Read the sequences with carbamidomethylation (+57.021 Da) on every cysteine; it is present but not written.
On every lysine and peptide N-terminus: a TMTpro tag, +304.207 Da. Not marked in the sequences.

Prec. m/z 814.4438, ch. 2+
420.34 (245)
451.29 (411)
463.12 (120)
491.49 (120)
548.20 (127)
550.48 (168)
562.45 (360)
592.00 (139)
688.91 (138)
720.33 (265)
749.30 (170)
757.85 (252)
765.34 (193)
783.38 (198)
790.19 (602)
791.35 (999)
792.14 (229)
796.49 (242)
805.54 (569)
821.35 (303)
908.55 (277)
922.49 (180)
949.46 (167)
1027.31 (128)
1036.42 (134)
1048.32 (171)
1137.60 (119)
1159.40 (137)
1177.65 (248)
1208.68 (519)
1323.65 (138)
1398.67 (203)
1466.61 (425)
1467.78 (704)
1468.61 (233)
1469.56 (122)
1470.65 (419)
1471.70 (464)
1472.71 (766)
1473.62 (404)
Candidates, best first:
* DATNDQVT[Formyl]K - 0.90
Modifications: formylation on T8
Calculated monoisotopic mass: 1626.8710 Da
Backbone bonds with an ion: 7 of 8
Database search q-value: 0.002
Source protein: Isocitrate dehydrogenase [NADP] cytoplasmic (Idh1, O88844)
Protein positions: 50-58
Species: Mus musculus
Assigned peaks: b1 420.34; y1 451.29; p-H2O++ 805.54; b5 821.35; y5 922.49; b6 949.46; y6 1036.42; y7 1137.60; b8 1177.65; y8 1208.68

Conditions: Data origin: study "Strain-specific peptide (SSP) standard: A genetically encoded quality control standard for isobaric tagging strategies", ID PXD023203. Organism of origin: Mus musculus. Sample details: material: liver; mixed channels: liver from 8 mouse strains (129S1/SvImJ, A/J, C57BL/6J, CAST/EiJ, NOD/ShiLtJ, NZO/HlLtJ, PWK/PhJ, WSB/EiJ). The protease here was trypsin. The instrument in this experiment was Orbitrap Eclipse; ions were fragmented by CID. Fragment m/z values are accurate only to about 0.5.